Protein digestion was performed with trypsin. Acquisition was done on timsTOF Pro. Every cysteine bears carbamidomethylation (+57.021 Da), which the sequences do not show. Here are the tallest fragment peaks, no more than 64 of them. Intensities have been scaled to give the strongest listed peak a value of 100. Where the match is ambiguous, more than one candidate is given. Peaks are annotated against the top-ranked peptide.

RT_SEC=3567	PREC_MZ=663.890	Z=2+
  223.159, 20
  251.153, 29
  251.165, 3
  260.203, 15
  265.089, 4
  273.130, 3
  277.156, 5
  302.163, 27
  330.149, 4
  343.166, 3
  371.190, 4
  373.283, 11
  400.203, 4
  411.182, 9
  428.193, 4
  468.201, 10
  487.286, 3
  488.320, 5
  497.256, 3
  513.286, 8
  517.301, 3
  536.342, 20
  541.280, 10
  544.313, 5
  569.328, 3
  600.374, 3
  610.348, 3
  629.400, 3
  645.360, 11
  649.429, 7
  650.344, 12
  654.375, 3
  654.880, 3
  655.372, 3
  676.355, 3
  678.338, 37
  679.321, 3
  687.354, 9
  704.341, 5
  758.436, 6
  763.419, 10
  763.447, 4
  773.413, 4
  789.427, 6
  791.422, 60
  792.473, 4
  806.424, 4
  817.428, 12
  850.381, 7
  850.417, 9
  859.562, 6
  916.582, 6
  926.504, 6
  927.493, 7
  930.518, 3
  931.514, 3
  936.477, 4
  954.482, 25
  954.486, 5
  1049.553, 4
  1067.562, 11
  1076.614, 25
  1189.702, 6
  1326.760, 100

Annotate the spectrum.
223.16 -> a2; 251.15 -> b2; 277.16 -> int LY; 373.28 -> y3; 411.18 -> b3; 428.19 -> int LCGP; 468.20 -> b4; 536.34 -> y4; 600.37 -> int PLLYL; 649.43 -> y5; 650.34 -> a6; 654.88 -> precursor-H2O++; 655.37 -> precursor-NH3++; 678.34 -> b6; 773.41 -> b7-H2O; 791.42 -> b7; 859.56 -> y7; 916.58 -> y8; 936.48 -> b8-H2O; 954.49 -> b8; 1049.55 -> b9-H2O; 1067.56 -> b9; 1076.61 -> y9; 1189.70 -> y10; 1326.76 -> precursor

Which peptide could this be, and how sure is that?
HLCGPLLYLLK (0.90)

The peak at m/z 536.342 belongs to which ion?
m/z 536.342 is identified as y4, representing the last 4 residues (YLLK), charge 1+.

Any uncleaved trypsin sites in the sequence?
None present.

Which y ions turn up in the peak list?
y3, y4, y5, y7, y8, y9 and y10.

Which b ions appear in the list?
b2, b3, b4, b6, b7, b8 and b9.